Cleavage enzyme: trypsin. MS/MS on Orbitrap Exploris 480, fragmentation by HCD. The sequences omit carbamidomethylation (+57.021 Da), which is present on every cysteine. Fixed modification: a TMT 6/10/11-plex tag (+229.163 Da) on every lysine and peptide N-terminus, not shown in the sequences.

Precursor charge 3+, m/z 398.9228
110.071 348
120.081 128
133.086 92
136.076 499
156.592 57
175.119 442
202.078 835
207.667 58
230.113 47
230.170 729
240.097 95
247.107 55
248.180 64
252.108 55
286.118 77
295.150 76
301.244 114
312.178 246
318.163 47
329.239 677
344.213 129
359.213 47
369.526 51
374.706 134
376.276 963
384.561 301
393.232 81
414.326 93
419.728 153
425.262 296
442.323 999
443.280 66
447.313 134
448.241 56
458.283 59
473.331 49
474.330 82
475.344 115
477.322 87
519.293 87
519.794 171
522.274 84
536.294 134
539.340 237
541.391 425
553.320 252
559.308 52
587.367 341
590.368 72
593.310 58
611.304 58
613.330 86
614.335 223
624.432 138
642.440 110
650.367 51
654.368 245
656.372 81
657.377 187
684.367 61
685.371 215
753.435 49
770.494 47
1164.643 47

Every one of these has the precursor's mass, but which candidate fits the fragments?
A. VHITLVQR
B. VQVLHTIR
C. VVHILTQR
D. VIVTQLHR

The answer is D. Tally of matched b and y ions: 2 for A, 2 for B, 2 for C and 12 for D.

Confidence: very strong
Fragment assignments:
442.323: b(2)
230.170: tag ion
329.239: b(1)
175.119: y(1)
541.391: b(3)
110.071: immonium H
425.262: y(3)
553.320: y(4)
312.178: y(2)
654.368: y(5)
624.432: b(4)-H2O
536.294: y(4)-NH3
301.244: a(1)
642.440: b(4)
414.326: a(2)
295.150: y(2)-NH3
156.592: y(2)^2
753.435: y(6)
770.494: b(5)